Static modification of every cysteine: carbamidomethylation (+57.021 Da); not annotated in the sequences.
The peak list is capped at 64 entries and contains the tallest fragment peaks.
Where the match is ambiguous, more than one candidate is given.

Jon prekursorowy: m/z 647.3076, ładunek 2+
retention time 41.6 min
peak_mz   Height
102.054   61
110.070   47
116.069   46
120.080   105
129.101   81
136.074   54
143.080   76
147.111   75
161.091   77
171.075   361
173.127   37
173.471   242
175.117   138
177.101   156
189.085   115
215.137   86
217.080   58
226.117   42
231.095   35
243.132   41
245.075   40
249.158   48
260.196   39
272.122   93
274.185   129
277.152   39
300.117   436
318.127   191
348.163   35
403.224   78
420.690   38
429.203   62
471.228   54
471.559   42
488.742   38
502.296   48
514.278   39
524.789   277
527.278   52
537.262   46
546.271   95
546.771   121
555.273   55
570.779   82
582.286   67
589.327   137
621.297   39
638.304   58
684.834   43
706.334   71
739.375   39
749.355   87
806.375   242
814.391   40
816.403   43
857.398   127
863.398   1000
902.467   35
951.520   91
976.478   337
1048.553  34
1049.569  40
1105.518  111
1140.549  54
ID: STELGGCSVEVR - firm
Mass error: -1.9 ppm
Bond coverage: 10 of 11
Precursor neutral mass: 1292.601 Da
Assigned peaks: 102.05 is E immonium, 161.09 is a2+, 171.08 is b2-H2O+, 175.12 is y1+, 189.09 is b2+, 215.14 is internal EL-CO, 231.10 is internal TE, 243.13 is internal EL, 274.19 is y2+, 300.12 is b3-H2O+, 318.13 is b3+, 403.22 is y3+, 488.74 is y9++, 502.30 is y4+, 589.33 is y5+, 638.30 is prec-H2O++, 749.36 is y6+, 806.38 is y7+, 863.40 is y8+, 976.48 is y9+, 1105.52 is y10+

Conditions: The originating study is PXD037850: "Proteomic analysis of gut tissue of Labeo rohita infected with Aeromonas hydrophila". Organism(s): Labeo rohita. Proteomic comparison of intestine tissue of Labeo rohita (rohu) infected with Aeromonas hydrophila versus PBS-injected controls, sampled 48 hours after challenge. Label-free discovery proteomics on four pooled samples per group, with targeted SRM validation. Conditions of this sample: material: intestine tissue; treatment: vehicle (PBS injection); time: 48 hours post infection. Peptides were generated by digestion with trypsin. MS/MS on Orbitrap Fusion, fragmentation by HCD.